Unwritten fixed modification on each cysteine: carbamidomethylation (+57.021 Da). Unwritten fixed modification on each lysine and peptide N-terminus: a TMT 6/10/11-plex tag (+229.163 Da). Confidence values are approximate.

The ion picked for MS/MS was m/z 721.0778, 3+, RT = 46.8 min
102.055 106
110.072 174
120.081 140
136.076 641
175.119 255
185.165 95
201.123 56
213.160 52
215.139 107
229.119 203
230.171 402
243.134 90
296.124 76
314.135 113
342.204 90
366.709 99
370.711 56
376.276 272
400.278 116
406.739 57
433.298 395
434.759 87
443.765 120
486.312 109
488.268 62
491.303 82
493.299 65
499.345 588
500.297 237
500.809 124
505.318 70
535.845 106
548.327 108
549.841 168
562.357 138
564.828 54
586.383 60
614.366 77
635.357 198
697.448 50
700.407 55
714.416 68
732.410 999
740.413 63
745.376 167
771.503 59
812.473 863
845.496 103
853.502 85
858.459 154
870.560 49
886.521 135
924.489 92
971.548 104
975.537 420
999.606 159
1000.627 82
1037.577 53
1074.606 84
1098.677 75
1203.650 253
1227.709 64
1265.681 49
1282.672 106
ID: GLVPTDYVEILPSDGK
Reliability: confident, 99%
Molecular formula: C93[13C]8H163N19[15N]2O30
Calculated monoisotopic mass: 2160.2084 Da
Precursor mass error: +1.5 ppm
Explained intensity: 63%
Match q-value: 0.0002
From protein: Sorting nexin-9 (SNX9, Q9Y5X1)
Measured neutral mass: 2160.212 Da
Labelled peaks: {"102.06": "E immonium", "136.08": "Y immonium", "185.17": "int. LV-CO", "201.12": "int. VE-CO", "213.16": "int. LV", "215.14": "int. EI-CO", "229.12": "int. VE", "230.17": "intact tag", "243.13": "int. EI", "296.12": "int. PTD-H2O", "314.14": "int. PTD", "342.20": "int. VEI", "366.71": "y5(2+)", "376.28": "y1", "400.28": "b2", "433.30": "y2", "499.35": "b3", "548.33": "y3", "635.36": "y4", "697.45": "b5", "732.41": "y5", "812.47": "b6", "845.50": "y6", "975.54": "b7", "1074.61": "b8", "1203.65": "b9"}

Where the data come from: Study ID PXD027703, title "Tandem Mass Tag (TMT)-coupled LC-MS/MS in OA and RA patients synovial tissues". The origin of the sample is Homo sapiens. The enzyme used for digestion was trypsin. Fragmentation was carried out by HCD, with Q Exactive as the instrument.